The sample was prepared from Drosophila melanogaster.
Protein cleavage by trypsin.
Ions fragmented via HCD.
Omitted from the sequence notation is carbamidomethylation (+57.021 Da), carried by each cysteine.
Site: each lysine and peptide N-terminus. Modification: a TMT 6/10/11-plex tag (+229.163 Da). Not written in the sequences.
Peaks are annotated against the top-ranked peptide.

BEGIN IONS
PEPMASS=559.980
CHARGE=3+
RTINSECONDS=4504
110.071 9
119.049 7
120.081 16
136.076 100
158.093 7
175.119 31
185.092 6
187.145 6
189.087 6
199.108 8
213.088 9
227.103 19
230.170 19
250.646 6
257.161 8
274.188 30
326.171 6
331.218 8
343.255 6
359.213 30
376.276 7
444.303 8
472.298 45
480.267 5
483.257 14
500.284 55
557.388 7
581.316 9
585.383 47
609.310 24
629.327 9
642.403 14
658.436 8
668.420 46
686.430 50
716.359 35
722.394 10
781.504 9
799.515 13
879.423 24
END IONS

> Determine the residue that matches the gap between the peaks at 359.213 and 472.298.
The step is 113.085; leucine or isoleucine (L/I) has residue mass 113.084 and matches it.

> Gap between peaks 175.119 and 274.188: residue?
The residue matching the gap of 99.069 is valine (V), residue mass 99.068.

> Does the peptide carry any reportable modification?
No, nothing to report.

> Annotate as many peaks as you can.
* 136.076 = immonium Y
* 158.093 = y1-NH3
* 175.119 = y1
* 199.108 = int(EP-CO)
* 227.103 = int(EP)
* 230.170 = whole tag
* 250.646 = y4^2+
* 257.161 = y2-NH3
* 274.188 = y2
* 326.171 = int(PEV)
* 331.218 = a1
* 359.213 = b1
* 444.303 = a2
* 472.298 = b2
* 483.257 = y4-NH3
* 500.284 = y4
* 557.388 = a3
* 585.383 = b3
* 629.327 = y5
* 658.436 = a4
* 668.420 = b4-H2O
* 686.430 = b4
* 716.359 = y6
* 781.504 = b5-H2O
* 799.515 = b5
* 879.423 = y7

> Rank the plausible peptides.
- ELLTLYSEPEVR 99%

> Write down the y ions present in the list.
y1, y2, y4, y5, y6 and y7.

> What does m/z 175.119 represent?
That's y1 at m/z 175.119, in other words the last residue (R), charge 1+.